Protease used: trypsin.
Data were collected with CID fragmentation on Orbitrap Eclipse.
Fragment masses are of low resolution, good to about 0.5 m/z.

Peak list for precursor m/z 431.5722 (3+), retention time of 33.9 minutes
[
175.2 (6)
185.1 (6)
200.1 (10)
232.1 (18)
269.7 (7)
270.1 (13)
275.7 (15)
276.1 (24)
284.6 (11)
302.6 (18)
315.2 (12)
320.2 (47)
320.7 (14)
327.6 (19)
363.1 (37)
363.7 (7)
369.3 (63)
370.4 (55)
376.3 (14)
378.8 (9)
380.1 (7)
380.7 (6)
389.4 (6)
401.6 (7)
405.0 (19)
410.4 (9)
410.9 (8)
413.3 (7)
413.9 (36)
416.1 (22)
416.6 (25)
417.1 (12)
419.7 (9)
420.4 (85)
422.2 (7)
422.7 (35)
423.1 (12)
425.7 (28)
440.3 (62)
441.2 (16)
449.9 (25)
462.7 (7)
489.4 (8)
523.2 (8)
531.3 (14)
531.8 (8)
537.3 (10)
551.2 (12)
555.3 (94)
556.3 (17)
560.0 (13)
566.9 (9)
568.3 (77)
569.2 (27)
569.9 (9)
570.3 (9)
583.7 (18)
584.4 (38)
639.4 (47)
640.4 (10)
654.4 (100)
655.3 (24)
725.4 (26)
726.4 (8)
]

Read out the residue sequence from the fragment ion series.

A neutral mass of 1291.695 Da follows from the precursor at m/z 431.5722 with charge 3+.

Beginning at water plus a proton (19.018), read the y ions from the C-terminus:
y1 175.2: +156.2 = R
y2 232.1: +56.9 = G
y3 369.3: +137.2 = H
y4 440.3: +71.0 = A
y5 568.3: +128.0 = Q
y6 639.4: +71.1 = A
Subtract the last y ion from the whole peptide (MH+): 653.3 = a gap that may be W + Y, after taking off the terminal +304.21 (this step gives no order)

Take a proton (1.007) as the start and read the b series from the N-terminus:
b2 555.3: +554.3 = a gap that may be H + L/I, or S + Y, after taking off the terminal +304.21 (this step gives no order)
b3 654.4: +99.1 = V
b4 725.4: +71.0 = A

That gives [554.3 Da]VAQAHGR; these steps do not settle the rest.

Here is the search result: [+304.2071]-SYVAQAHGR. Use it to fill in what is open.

554.3 Da is [+304.2071]-SY, whose residues add up to 554.303.
The peptide's calculated mass is 1291.696 Da.

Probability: 99%
Marked peaks:
m/z 175.2: y1
m/z 185.1: y3²⁺
m/z 232.1: y2
m/z 284.6: y5²⁺
m/z 320.2: y6²⁺
m/z 363.1: b4²⁺
m/z 369.3: y3
m/z 425.7: precursor-H2O³⁺
m/z 440.3: y4
m/z 441.2: y4 M+1
m/z 462.7: b6²⁺
m/z 531.3: b7²⁺
m/z 537.3: b2-H2O
m/z 555.3: b2
m/z 556.3: b2 M+1
m/z 560.0: b8²⁺
m/z 568.3: y5
m/z 569.2: y5 M+1
m/z 639.4: y6
m/z 640.4: y6 M+1
m/z 654.4: b3
m/z 655.3: b3 M+1
m/z 725.4: b4
m/z 726.4: b4 M+1